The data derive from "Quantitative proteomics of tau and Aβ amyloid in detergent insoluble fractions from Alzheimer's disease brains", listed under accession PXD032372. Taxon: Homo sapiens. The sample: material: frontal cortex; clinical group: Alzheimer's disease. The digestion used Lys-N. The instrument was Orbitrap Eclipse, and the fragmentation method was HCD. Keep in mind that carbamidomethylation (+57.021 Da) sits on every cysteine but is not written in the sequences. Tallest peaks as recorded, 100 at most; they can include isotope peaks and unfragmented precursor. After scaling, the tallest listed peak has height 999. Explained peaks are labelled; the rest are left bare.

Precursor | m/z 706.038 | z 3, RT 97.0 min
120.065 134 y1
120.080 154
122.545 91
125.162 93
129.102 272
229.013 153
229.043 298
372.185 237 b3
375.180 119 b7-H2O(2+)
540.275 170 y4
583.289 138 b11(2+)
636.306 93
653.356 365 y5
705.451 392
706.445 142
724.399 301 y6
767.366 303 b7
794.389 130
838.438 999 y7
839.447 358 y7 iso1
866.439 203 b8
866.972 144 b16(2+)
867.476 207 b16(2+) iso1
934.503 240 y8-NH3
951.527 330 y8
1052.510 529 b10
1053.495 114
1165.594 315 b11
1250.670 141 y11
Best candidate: KDQPPNSVEGLLNALRYTT (confidence 0.99)
Elemental formula: C92H150N26O31 | Calculated mass: 2115.0960 Da | Protein: CYFIP-related Rac1 interactor B (CYRIB, Q9NUQ9) | Species: Homo sapiens | Observed mass: 2115.092 Da